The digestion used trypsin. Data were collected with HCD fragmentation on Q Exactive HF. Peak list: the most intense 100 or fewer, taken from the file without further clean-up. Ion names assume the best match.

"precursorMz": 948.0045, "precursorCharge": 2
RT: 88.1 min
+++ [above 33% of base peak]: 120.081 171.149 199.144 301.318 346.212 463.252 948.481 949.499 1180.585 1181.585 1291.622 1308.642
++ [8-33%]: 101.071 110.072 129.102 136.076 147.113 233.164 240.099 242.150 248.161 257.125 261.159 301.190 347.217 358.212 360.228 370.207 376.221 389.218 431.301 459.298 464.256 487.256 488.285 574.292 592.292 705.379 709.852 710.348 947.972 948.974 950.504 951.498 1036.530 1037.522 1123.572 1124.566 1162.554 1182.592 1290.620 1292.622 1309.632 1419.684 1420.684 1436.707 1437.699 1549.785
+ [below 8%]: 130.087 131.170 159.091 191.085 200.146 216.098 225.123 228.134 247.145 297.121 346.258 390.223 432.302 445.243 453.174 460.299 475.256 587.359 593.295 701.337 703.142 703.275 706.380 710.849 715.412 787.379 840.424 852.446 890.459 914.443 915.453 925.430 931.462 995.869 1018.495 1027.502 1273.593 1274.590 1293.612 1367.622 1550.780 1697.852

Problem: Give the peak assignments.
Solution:
101.071	Q immonium
120.081	F immonium
129.102	y1-H2O
130.087	y1-NH3
147.113	y1
171.149	a2
199.144	b2
200.146	b2 iso1
216.098	int SQ
233.164	int FL-CO
242.150	int LQ
247.145	int VF
248.161	y2
257.125	int QQ
261.159	int FL
346.212	b3
347.217	b3 iso1
358.212	y3-H2O
360.228	int VFL
370.207	int LQQ
376.221	y3
389.218	int FLQ
390.223	int FLQ iso1
431.301	a4
432.302	a4 iso1
445.243	y4-H2O
459.298	b4
460.299	b4 iso1
463.252	y4
464.256	y4 iso1
475.256	y8 2+
487.256	int PFLE
488.285	int VFLQ
574.292	int PFLES
587.359	b5
592.292	y5
593.295	y5 iso1
705.379	y6
706.380	y6 iso1
709.852	y13-H2O 2+
710.348	y13-H2O 2+ iso1
710.849	y13-H2O 2+ iso2
715.412	b6
840.424	y15-NH3 2+
852.446	y7
1036.530	y9
1123.572	y10
1124.566	y10 iso1
1180.585	y11
1181.585	y11 iso1
1182.592	y11 iso2
1290.620	y12-H2O
1291.622	y12-NH3
1292.622	y12-NH3 iso1
1308.642	y12
1419.684	y13-NH3
1420.684	y13-NH3 iso1
1436.707	y13
1437.699	y13 iso1
1549.785	y14
1550.780	y14 iso1

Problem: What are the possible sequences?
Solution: VVFLQQGSSPFLESQTK (90%)

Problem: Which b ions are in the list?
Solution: b2, b3, b4, b5 and b6.

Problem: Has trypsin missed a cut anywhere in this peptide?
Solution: None present.